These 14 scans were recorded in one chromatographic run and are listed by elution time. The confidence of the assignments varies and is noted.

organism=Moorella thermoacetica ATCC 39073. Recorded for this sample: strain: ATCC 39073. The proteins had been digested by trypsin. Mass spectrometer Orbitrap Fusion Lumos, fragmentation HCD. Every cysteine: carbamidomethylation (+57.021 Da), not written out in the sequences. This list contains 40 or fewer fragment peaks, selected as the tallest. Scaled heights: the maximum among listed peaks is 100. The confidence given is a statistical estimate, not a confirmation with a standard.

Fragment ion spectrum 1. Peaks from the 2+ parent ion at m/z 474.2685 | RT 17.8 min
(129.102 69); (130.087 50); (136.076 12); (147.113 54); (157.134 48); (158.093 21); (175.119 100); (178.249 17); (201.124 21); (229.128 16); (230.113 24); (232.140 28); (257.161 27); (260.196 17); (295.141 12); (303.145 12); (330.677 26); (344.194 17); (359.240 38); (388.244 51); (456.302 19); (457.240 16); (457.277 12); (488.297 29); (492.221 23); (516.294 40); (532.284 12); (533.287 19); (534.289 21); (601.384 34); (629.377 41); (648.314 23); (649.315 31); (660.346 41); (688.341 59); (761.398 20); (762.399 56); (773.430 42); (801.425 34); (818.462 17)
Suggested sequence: GDYRPVLK (near certain, 99%)
Chemical formula: C43H70N12O12
Precursor error: -1.2 ppm
Explained intensity: 40%
Precursor neutral mass: 946.522 Da
Explained peaks: 147.113 y1 | 260.196 y2 | 388.244 y6^2 | 492.221 b4 | 295.141 b5^2 | 688.341 b6 | 801.425 b7 | 129.102 y1-H2O | 130.087 y1-NH3 | 660.346 a6 | 773.430 a7 | 516.294 YRPV internal | 136.076 immonium Y

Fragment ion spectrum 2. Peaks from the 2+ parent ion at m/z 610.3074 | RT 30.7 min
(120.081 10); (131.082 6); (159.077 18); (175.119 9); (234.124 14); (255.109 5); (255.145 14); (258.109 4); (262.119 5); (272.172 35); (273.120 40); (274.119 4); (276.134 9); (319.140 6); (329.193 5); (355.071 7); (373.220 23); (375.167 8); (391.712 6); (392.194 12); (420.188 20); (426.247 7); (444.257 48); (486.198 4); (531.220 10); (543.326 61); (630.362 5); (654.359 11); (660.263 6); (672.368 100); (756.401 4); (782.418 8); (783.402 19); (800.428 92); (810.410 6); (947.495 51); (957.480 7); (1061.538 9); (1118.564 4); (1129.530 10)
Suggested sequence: TGNFQEVATPR (near certain, 99%)
Chemical formula: C52H82N16O18
Precursor error: +0.8 ppm
Explained intensity: 92%
Precursor neutral mass: 1218.600 Da
Explained peaks: 175.119 y1 | 272.172 y2 | 373.220 y3 | 444.257 y4 | 543.326 y5 | 672.368 y6 | 800.428 y7 | 947.495 y8 | 1061.538 y9 | 1118.564 y10 | 159.077 b2 | 273.120 b3 | 420.188 b4 | 255.145 y2-NH3 | 426.247 y4-H2O | 654.359 y6-H2O | 782.418 y7-H2O | 783.402 y7-NH3 | 391.712 y7-H2O^2 | 255.109 b3-H2O | 531.220 b5-NH3 | 660.263 b6-NH3 | 131.082 a2 | 392.194 a4 | 234.124 NF-CO internal | 258.109 QE internal | 262.119 NF internal | 276.134 FQ internal | 319.140 GNF internal | 120.081 immonium F

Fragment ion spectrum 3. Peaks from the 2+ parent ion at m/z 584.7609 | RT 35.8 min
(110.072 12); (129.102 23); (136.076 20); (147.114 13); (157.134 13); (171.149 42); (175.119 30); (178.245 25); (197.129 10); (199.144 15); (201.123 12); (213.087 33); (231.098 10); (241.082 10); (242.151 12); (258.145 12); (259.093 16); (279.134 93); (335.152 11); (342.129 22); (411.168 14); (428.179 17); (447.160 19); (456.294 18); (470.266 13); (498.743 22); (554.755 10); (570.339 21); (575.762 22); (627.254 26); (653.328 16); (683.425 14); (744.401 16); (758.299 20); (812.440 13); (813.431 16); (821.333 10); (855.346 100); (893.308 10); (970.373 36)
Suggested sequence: VVDPMYECR (near certain, 99%)
Chemical formula: C49H77N13O16S2
Precursor error: +1.7 ppm
Explained intensity: 45%
Precursor neutral mass: 1167.507 Da
Explained peaks: 175.119 y1 | 335.152 y2 | 627.254 y4 | 758.299 y5 | 855.346 y6 | 428.179 y6^2 | 970.373 y7 | 199.144 b2 | 447.160 y3-NH3 | 171.149 a2 | 575.762 p-H2O^2 | 213.087 DP internal | 136.076 immonium Y

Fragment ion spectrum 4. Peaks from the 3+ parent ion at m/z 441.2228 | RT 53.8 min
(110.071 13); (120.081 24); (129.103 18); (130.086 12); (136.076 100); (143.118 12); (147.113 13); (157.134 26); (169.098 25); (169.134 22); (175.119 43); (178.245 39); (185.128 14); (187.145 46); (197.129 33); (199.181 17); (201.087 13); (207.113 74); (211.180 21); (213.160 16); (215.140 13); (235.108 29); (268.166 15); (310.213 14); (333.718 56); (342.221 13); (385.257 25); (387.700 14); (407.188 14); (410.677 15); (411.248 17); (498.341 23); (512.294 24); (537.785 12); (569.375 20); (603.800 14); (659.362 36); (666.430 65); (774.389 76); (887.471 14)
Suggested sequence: AYEAIDFTHVR (near certain, 99%)
Chemical formula: C60H88N16O18
Precursor error: +0.2 ppm
Explained intensity: 47%
Precursor neutral mass: 1320.647 Da
Explained peaks: 175.119 y1 | 411.248 y3 | 512.294 y4 | 659.362 y5 | 774.389 y6 | 387.700 y6^2 | 887.471 y7 | 235.108 b2 | 207.113 a2 | 157.134 AI-CO internal | 185.128 AI internal | 201.087 EA internal | 110.071 immonium H | 120.081 immonium F | 136.076 immonium Y

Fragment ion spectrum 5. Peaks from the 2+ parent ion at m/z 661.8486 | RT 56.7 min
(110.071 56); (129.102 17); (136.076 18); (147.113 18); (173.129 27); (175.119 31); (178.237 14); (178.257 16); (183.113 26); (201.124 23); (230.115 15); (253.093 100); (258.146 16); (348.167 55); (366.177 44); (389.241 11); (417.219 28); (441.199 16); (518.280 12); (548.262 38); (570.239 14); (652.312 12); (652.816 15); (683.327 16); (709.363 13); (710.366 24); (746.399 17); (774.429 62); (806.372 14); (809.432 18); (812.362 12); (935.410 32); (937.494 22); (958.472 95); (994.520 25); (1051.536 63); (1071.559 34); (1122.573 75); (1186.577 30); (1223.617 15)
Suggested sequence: VTAGGYIIMGGGAR (near certain, 99%)
Chemical formula: C57H95N17O17S
Precursor error: +1.1 ppm
Explained intensity: 39%
Precursor neutral mass: 1321.683 Da
Explained peaks: 175.119 y1 | 417.219 y5 | 548.262 y6 | 774.429 y8 | 937.494 y9 | 994.520 y10 | 1051.536 y11 | 1122.573 y12 | 1223.617 y13 | 201.124 b2 | 183.113 b2-H2O | 173.129 a2 | 230.115 TAG internal | 136.076 immonium Y
Another precursor seems to contribute: HDIPDLDELEK, 2+, precursor 662.33. Ions: 147.113 y1 | 253.093 b2 | 366.177 b3 | 389.241 y3 | 518.280 y4 | 746.399 y6 | 806.372 b7 | 935.410 b8 | 958.472 y8 | 1071.559 y9 | 1186.577 y10

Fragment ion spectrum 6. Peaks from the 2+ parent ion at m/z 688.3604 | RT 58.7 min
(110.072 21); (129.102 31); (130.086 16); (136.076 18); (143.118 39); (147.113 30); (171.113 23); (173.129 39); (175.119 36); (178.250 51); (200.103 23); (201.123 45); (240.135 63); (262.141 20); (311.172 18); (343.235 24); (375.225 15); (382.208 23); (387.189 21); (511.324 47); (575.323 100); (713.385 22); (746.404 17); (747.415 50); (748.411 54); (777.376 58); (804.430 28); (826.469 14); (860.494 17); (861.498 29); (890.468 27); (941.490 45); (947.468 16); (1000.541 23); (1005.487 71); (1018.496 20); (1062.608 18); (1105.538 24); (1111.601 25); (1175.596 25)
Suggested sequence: VTGIDISDPM[Oxidation]LAK (near certain, 99%)
Chemical formula: C59H102N14O21S
Precursor error: -0.2 ppm
Explained intensity: 53%
Precursor neutral mass: 1374.706 Da
Explained peaks: 147.113 y1 | 575.323 y5 | 777.376 y7 | 890.468 y8 | 1005.487 y9 | 1175.596 y11 | 201.123 b2 | 129.102 y1-H2O | 130.086 y1-NH3 | 511.324 y5-CH4SO | 713.385 y7-CH4SO | 826.469 y8-CH4SO | 941.490 y9-CH4SO | 1111.601 y11-CH4SO | 240.135 b3-H2O | 173.129 a2 | 387.189 TGID internal

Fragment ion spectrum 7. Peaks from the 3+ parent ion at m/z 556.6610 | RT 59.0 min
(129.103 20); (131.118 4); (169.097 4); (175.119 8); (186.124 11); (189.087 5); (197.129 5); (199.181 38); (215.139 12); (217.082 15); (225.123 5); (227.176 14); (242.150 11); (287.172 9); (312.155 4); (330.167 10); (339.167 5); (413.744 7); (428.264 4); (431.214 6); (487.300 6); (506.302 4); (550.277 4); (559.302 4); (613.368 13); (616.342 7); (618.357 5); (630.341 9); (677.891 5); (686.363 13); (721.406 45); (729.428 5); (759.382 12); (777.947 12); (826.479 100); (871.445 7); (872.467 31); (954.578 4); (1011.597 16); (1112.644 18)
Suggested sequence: ILSEITGKPLEQIAR (near certain, 99%)
Chemical formula: C74H130N20O23
Precursor error: -0.4 ppm
Explained intensity: 76%
Precursor neutral mass: 1666.961 Da
Explained peaks: 175.119 y1 | 487.300 y4 | 616.342 y5 | 729.428 y6 | 826.479 y7 | 413.744 y7^2 | 954.578 y8 | 1011.597 y9 | 506.302 y9^2 | 1112.644 y10 | 613.368 y11^2 | 677.891 y12^2 | 721.406 y13^2 | 777.947 y14^2 | 227.176 b2 | 199.181 a2 | 186.124 GK internal | 189.087 SE-CO internal | 197.129 IT-H2O internal | 215.139 IT internal | 217.082 SE internal | 242.150 QI internal | 287.172 TGK internal | 312.155 LSE-H2O internal | 330.167 LSE internal | 431.214 SEIT internal

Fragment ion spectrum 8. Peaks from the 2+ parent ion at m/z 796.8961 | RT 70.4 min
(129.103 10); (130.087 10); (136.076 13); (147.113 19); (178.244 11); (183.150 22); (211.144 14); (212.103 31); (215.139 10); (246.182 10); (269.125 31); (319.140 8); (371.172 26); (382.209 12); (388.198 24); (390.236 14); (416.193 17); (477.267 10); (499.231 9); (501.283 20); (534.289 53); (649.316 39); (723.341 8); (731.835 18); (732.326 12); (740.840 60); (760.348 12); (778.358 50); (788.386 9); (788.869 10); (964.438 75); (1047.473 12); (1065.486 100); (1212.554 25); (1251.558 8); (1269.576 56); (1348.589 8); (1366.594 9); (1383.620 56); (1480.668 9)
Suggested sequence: EIYYSTISSGTLMK (toss-up, 60%)
Precursor neutral mass: 1591.778 Da
Explained peaks: 147.113 y1 | 129.103 y1-H2O | 130.087 y1-NH3 | 215.139 a2 | 788.386 p-NH3^2 | 136.076 immonium Y
Another precursor seems to contribute: LPNGFTWEDGSGSVK, 2+, precursor 797.38. Ions: 211.144 b2 | 246.182 y2 | 382.209 b4 | 390.236 y4 | 477.267 y5 | 534.289 y6 | 649.316 y7 | 778.358 y8 | 964.438 y9 | 1065.486 y10 | 1212.554 y11 | 1269.576 y12 | 1348.589 b13 | 1383.620 y13 | 1480.668 y14

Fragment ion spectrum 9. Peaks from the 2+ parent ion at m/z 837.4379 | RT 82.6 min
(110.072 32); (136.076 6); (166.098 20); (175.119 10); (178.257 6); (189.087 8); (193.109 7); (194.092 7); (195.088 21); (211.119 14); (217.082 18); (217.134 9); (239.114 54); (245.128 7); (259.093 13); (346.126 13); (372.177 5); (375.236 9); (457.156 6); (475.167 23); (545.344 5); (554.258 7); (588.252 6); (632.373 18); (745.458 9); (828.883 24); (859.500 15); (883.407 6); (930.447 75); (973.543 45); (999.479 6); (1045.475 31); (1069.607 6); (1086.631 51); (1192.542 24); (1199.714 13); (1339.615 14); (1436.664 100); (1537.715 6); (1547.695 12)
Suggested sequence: SEEEIINNLSAVTVR (near certain, 99%)
Chemical formula: C70H120N20O27
Precursor error: -1.2 ppm
Explained intensity: 34%
Precursor neutral mass: 1672.861 Da
Explained peaks: 175.119 y1 | 375.236 y3 | 545.344 y5 | 632.373 y6 | 745.458 y7 | 859.500 y8 | 973.543 y9 | 1086.631 y10 | 1199.714 y11 | 217.082 b2 | 346.126 b3 | 475.167 b4 | 588.252 b5 | 1069.607 y10-NH3 | 457.156 b4-H2O | 189.087 a2 | 372.177 EEI internal

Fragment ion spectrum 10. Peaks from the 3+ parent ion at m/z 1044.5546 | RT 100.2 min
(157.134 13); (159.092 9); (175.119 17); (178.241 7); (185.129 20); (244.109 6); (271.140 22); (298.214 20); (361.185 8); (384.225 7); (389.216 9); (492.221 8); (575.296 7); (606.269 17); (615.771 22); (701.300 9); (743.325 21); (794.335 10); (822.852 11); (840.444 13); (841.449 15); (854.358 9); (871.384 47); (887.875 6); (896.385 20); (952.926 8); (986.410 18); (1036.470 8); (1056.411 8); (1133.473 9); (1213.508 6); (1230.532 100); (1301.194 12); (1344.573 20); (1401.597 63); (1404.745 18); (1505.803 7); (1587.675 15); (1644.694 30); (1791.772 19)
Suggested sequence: GVNIFPGQVDHVLHLTPGAGSEYQLILTR (toss-up, 60%)
Precursor neutral mass: 3130.642 Da
Explained peaks: 175.119 y1 | 1404.745 y13 | 1505.803 y14 | 1301.194 y24^2 | 271.140 b3 | 384.225 b4

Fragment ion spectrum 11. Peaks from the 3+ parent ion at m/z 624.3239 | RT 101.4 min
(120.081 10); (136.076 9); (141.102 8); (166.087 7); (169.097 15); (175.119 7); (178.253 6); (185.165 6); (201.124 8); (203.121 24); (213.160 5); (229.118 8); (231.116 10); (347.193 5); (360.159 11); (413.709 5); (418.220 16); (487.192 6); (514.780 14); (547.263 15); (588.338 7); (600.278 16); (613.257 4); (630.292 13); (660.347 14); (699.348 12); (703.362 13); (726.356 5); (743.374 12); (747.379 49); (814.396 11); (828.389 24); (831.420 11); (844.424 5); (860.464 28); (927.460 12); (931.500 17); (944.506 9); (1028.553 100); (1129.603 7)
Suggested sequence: HYDAIVEVLQDAGLAEK (near certain, 99%)
Chemical formula: C83H131N21O28
Precursor error: +1.4 ppm
Explained intensity: 24%
Precursor neutral mass: 1869.950 Da
Explained peaks: 347.193 y3 | 588.338 y6 | 703.362 y7 | 831.420 y8 | 944.506 y9 | 487.192 b4 | 600.278 b5 | 699.348 b6 | 828.389 b7 | 927.460 b8 | 814.396 y8-NH3 | 136.076 immonium Y

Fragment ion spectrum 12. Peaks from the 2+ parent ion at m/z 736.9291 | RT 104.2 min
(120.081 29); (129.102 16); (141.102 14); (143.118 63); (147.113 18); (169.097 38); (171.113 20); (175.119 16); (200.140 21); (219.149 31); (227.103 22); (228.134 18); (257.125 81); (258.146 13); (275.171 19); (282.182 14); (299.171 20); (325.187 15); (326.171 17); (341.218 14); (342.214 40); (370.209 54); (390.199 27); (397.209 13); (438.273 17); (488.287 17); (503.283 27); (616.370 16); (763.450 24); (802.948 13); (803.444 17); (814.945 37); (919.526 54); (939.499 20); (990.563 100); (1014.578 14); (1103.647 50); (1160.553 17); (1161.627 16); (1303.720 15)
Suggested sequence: AANLIAGVFLLDQK (near certain, 99%)
Chemical formula: C68H113N17O19
Precursor error: +2.6 ppm
Explained intensity: 57%
Precursor neutral mass: 1471.844 Da
Explained peaks: 147.113 y1 | 275.171 y2 | 390.199 y3 | 503.283 y4 | 616.370 y5 | 919.526 y8 | 990.563 y9 | 1103.647 y10 | 257.125 b3 | 370.209 b4 | 129.102 y1-H2O | 258.146 y2-NH3 | 342.214 a4 | 200.140 NL-CO internal | 228.134 NL internal | 299.171 ANL internal | 341.218 NLI internal | 120.081 immonium F

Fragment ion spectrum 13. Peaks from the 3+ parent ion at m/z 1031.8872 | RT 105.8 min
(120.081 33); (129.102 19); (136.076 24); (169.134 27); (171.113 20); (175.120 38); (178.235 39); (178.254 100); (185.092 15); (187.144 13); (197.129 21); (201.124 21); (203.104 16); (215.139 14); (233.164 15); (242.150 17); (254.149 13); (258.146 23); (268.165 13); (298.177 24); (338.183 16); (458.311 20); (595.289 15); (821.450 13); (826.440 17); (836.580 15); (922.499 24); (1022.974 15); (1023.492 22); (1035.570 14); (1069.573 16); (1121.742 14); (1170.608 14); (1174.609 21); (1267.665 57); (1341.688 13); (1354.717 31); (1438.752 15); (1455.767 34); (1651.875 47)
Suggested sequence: TTLTQGLAQGLGVTTPVTSPTFTLIQEYR (very likely, 90%)
Chemical formula: C138H225N35O45
Precursor error: +0.1 ppm
Explained intensity: 63%
Precursor neutral mass: 3092.640 Da
Explained peaks: 175.120 y1 | 338.183 y2 | 595.289 y4 | 821.450 y6 | 922.499 y7 | 1069.573 y8 | 1170.608 y9 | 1267.665 y10 | 1354.717 y11 | 1455.767 y12 | 1651.875 y14 | 826.440 y14^2 | 203.104 b2 | 185.092 b2-H2O | 298.177 b3-H2O | 169.134 PV-CO internal | 171.113 GL internal | 187.144 TL-CO internal | 197.129 PV internal | 201.124 VT internal | 215.139 TL internal | 242.150 IQ internal | 258.146 GVT internal | 120.081 immonium F | 136.076 immonium Y

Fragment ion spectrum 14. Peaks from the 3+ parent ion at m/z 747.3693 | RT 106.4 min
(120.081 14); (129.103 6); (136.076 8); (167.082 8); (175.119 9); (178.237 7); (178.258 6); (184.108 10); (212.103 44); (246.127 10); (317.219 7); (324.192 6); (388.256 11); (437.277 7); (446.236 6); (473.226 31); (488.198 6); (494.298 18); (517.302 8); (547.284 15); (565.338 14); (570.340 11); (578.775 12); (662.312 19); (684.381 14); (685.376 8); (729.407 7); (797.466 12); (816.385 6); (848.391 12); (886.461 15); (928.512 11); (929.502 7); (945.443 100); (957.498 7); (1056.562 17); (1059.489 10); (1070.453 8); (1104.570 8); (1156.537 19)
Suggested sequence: CLDEVGMAFLFAPVFHGAMK (toss-up, 60%)
Precursor neutral mass: 2239.086 Da
Explained peaks: 886.461 y8 | 957.498 y9 | 1104.570 y10 | 129.103 y1-H2O | 246.127 a2 | 120.081 immonium F